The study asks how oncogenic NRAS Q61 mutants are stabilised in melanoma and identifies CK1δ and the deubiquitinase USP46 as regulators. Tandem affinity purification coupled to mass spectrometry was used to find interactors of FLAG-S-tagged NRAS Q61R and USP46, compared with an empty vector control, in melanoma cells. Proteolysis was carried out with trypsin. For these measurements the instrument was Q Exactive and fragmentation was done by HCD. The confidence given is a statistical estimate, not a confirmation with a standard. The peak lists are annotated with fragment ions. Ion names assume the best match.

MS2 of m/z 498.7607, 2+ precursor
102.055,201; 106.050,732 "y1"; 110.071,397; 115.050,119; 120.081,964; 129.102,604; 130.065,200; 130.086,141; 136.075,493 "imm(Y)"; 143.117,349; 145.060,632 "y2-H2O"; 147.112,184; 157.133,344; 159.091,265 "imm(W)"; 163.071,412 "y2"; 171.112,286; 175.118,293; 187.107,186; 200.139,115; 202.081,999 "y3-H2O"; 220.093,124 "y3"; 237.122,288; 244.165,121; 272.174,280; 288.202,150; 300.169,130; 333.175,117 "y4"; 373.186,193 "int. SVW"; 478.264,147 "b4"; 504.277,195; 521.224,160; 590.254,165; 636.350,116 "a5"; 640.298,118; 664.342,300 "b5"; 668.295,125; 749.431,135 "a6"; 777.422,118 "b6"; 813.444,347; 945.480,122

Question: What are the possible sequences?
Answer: KYSVWIGGS
Estimated probability: 99%

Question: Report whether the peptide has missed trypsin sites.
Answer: 1, after K1.

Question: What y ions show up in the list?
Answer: y1, y2, y3 and y4.